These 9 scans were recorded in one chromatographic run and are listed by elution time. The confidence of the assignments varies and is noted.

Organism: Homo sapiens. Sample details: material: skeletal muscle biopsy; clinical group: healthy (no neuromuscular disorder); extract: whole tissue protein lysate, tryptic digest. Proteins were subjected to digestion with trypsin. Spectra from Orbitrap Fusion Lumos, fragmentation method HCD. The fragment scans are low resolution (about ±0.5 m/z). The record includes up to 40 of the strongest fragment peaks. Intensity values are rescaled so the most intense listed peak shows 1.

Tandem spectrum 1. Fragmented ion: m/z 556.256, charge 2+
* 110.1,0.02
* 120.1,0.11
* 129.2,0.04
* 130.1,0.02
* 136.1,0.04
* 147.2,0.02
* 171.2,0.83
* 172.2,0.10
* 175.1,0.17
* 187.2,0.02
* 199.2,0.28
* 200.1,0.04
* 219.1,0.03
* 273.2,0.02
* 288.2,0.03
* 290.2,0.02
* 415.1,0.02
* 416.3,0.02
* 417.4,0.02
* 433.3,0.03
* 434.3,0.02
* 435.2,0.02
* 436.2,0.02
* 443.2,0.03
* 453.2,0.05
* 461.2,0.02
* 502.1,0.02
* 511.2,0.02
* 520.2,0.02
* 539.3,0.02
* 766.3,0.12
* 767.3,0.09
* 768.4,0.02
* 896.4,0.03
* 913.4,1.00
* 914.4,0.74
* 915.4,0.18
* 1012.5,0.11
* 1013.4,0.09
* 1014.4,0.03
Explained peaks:
mz,ion
175.1,y1
290.2,y2
453.2,y3
766.3,y6
913.4,y7
1012.5,y8
199.2,b2
461.2,b4
273.2,y2-NH3
435.2,y3-H2O
896.4,y7-NH3
443.2,b4-H2O
171.2,a2
433.3,a4
120.1,imm. F
136.1,imm. Y
914.4,y7 iso1
Plausible peptides:
1) VVFDD(-h2o)TYDR (confidence 0.45)
2) VVFDDT(-h2o)YDR (confidence 0.25)
3) VVFD(-h2o)DTYDR (confidence 0.15)
Same sequence; the site is what is uncertain.

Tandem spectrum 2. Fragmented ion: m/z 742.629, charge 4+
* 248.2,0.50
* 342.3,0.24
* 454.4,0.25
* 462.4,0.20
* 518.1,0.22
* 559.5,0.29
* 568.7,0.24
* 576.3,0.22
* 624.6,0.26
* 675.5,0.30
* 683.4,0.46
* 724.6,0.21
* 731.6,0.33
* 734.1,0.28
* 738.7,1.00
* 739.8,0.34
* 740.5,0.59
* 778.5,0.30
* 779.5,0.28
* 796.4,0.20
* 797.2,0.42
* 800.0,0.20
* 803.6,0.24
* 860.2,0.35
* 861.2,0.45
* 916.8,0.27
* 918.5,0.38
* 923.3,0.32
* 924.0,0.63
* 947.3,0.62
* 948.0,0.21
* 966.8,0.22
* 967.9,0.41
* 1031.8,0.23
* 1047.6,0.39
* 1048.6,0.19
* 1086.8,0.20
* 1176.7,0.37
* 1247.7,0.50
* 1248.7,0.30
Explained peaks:
mz,ion
248.2,y2
462.4,y4
576.3,y5
675.5,y6
803.6,y7
918.5,y8
1047.6,y9
1176.7,y10
1247.7,y11
624.6,y11 2+
860.2,y15 2+
916.8,y16 2+
966.8,y17 2+
800.0,y21 3+
947.3,y25 3+
454.4,b8 2+
740.5,b13 2+
797.2,b14 2+
861.2,b15 2+
731.6,b13-H2O 2+
1048.6,y9 iso1
1248.7,y11 iso1
Plausible peptides:
1) KALQ(deam)EAHQQTLDDLQAEEDKVNTLTK (confidence 0.35)
2) KALQEAHQ(deam)QTLDDLQAEEDKVNTLTK (confidence 0.30)
3) KALQEAHQQ(deam)TLDDLQAEEDKVNTLTK (confidence 0.15)
4) KALQEAHQQTLDDLQ(deam)AEEDKVNTLTK (confidence 0.05)
Same sequence; the site is what is uncertain.

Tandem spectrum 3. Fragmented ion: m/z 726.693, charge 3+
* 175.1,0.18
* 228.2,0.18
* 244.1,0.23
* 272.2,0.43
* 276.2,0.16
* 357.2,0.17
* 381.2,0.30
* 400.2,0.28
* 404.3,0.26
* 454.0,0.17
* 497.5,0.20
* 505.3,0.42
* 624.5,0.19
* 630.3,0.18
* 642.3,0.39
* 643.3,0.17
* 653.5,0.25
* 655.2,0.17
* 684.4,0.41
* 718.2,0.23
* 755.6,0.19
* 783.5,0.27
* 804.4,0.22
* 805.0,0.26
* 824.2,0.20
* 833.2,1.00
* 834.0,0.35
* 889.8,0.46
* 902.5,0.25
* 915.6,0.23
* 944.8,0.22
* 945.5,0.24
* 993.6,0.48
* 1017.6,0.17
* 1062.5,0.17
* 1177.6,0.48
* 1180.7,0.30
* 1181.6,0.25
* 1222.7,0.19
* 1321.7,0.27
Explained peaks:
mz,ion
175.1,y1
276.2,y2
404.3,y4
505.3,y5
642.3,y6
902.5,y8
1017.6,y9
1180.7,y10
655.2,y11 2+
804.4,y14 2+
833.2,y15 2+
889.8,y16 2+
272.2,b3
400.2,b4
244.1,a3
755.6,y7 or y13 2+
643.3,y6 iso1
1181.6,y10 iso1
Plausible peptides:
1) DGVQLGPSDKYDFLHTAGTR via the M+1 peak (confidence 0.90)

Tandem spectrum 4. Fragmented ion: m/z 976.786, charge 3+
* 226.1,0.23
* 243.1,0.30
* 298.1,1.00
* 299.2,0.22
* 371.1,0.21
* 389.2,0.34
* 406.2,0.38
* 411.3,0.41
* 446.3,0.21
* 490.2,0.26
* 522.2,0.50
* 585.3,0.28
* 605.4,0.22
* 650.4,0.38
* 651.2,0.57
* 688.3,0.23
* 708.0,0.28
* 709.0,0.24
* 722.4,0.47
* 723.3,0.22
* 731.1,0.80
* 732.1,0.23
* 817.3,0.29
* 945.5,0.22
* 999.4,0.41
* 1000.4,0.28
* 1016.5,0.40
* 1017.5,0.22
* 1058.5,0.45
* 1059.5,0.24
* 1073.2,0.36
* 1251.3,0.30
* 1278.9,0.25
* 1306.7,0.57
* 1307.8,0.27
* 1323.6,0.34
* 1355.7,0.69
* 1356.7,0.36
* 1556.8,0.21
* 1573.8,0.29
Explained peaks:
mz,ion
298.1,y2
411.3,y3
1355.7,y12
243.1,b2
406.2,b3
1016.5,b8
1323.6,b11
731.1,b12 2+
1573.8,b13
522.2,y4-H2O
226.1,b2-NH3
389.2,b3-NH3
999.4,b8-NH3
1306.7,b11-NH3
1556.8,b13-NH3
1000.4,b8-NH3 iso1
1017.5,b8 iso1
1307.8,b11-NH3 iso1
1356.7,y12 iso1
Plausible peptides:
1) QNYLAEHC(cam)PPLHIPGSMSEVQELC(triox)K (confidence 0.40)

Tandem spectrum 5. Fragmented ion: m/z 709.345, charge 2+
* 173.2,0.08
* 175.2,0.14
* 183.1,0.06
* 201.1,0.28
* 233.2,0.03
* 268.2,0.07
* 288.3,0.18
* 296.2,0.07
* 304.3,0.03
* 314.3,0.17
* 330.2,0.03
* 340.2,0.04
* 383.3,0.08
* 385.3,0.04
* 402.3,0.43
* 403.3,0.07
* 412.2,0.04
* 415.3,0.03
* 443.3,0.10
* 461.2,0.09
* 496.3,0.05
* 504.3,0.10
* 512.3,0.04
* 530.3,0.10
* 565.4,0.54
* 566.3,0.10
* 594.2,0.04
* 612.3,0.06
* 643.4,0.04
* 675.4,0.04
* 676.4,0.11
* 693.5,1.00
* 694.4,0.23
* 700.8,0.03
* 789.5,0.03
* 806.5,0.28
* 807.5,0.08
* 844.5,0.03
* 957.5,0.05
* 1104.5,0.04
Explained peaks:
mz,ion
175.2,y1
288.3,y2
402.3,y3
565.4,y4
693.5,y5
806.5,y6
957.5,y7
1104.5,y8
201.1,b2
314.3,b3
461.2,b4
612.3,b5
385.3,y3-NH3
675.4,y5-H2O
676.4,y5-NH3
789.5,y6-NH3
183.1,b2-H2O
296.2,b3-H2O
443.3,b4-H2O
594.2,b5-H2O
173.2,a2
403.3,y3 iso1
566.3,y4 iso1
694.4,y5 iso1
807.5,y6 iso1
Plausible peptides:
1) EAIFC(triox)IQYNIR (confidence 0.90)

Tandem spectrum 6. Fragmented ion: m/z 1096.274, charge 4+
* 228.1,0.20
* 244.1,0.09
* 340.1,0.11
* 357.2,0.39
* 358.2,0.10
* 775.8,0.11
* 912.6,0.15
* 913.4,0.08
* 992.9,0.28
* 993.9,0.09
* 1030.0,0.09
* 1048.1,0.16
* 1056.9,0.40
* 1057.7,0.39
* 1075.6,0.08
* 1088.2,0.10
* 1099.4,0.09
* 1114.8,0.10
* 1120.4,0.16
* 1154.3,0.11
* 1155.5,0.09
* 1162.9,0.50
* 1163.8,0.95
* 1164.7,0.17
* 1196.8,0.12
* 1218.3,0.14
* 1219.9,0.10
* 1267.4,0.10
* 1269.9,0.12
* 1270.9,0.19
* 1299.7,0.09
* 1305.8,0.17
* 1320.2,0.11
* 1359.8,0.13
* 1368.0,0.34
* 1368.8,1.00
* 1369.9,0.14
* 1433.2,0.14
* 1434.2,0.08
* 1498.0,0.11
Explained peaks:
mz,ion
1299.7,y10
1056.9,y17 2+
1114.8,y18 2+
1162.9,y19 2+
775.8,y19 3+
1219.9,y20 2+
1269.9,y21 2+
1368.0,y23 2+
912.6,y23 3+
1433.2,y24 2+
1120.4,y28 3+
228.1,b2
357.2,b3
1154.3,y19-H2O 2+
340.1,b3-NH3
358.2,b3 iso1
Plausible peptides:
1) LNEIDFYEAFM(ox)EEPVTIPDKPNSEEEIVN(deam)FVEEHRR (confidence 0.35)
2) LNEIDFYEAFM(ox)EEPVTIPDKPN(deam)SEEEIVNFVEEHRR (confidence 0.20)
3) LNEIDFYEAFM(ox)EEPVTIPDKPNSEEEIVNFVEEHRR via the M+1 peak (confidence 0.15)

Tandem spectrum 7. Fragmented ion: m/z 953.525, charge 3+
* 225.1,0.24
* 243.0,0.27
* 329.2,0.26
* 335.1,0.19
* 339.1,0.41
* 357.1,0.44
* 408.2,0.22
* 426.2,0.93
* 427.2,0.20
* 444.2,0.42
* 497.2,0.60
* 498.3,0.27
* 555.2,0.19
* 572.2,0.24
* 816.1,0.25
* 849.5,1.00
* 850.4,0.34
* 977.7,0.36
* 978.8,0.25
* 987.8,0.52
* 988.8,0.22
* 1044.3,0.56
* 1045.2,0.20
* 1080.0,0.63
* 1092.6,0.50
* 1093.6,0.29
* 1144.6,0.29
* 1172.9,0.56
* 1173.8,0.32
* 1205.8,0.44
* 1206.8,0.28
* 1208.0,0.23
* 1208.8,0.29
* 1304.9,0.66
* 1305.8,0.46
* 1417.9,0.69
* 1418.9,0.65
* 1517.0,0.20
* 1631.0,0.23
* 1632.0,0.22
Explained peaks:
mz,ion
849.5,y9
977.7,y10
1092.6,y11
1205.8,y12
1304.9,y13
1417.9,y14
1517.0,y15
1631.0,y16
816.1,y16 2+
987.8,y19 2+
1044.3,y20 2+
1080.0,y21 2+
1144.6,y22 2+
1172.9,y23 2+
243.0,b2
357.1,b3
444.2,b4
572.2,b6
225.1,b2-H2O
339.1,b3-H2O
426.2,b4-H2O
497.2,b5-H2O
555.2,b6-NH3
329.2,a3
850.4,y9 iso1
978.8,y10 iso1
1093.6,y11 iso1
1206.8,y12 iso1
1305.8,y13 iso1
1418.9,y14 iso1
1632.0,y16 iso1
Plausible peptides:
1) (fo)-LTNSAGEAIETLNVIVLDKPGPPTGPVK (confidence 0.80)
2) LT(fo)NSAGEAIETLNVIVLDKPGPPTGPVK (confidence 0.05)
Same sequence; the site is what is uncertain.

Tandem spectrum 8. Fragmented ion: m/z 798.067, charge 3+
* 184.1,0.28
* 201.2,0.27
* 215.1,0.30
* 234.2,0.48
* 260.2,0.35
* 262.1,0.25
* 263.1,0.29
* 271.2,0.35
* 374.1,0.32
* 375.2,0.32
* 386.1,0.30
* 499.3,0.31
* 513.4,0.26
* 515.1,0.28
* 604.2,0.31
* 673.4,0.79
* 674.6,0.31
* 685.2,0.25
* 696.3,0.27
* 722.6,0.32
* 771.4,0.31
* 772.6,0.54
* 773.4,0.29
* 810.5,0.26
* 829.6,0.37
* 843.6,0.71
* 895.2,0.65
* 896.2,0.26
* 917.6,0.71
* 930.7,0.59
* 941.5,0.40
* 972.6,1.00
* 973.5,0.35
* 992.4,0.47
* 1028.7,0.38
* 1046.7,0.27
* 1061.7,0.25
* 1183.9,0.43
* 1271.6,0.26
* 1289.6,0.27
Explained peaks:
mz,ion
260.2,y2
374.1,y3
375.2,y6 2+
917.6,y8
1046.7,y9
722.6,y12 2+
829.6,y14 2+
895.2,y15 2+
930.7,y16 2+
1061.7,y18 2+
271.2,b2
386.1,b3
604.2,b5
515.1,b4-H2O
Plausible peptides:
1) (fo)-IEDM(ox)AMLTFLHEPAVLYNLK (confidence 0.80)
2) NFLTQDSADLDSIEAVANEVLK (confidence 0.05)
Different peptides fit this precursor.

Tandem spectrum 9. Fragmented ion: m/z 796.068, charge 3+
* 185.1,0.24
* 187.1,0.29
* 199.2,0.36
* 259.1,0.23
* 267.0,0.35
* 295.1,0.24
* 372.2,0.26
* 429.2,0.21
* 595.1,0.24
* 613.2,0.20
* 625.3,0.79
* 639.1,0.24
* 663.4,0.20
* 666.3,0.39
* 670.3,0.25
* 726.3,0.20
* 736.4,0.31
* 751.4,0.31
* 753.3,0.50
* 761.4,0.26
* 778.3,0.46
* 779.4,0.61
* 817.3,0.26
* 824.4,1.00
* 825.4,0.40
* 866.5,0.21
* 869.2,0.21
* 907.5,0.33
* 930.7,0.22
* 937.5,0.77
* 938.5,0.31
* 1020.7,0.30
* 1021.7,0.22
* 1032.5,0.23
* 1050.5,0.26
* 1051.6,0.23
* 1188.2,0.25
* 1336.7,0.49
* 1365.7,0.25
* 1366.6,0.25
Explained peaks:
mz,ion
625.3,y5
753.3,y6
824.4,y7
937.5,y8
1050.5,y9
1365.7,y12
295.1,b2
666.3,b5
779.4,b6
907.5,b7
1020.7,b8
817.3,b14 2+
259.1,y2-NH3
1032.5,y9-H2O
761.4,b6-H2O
267.0,a2
751.4,a6
825.4,y7 iso1
938.5,y8 iso1
1021.7,b8 iso1
1366.6,y12 iso1
Plausible peptides:
1) FFLEEIQLGEELLAQGEYEK via the M+1 peak (confidence 0.90)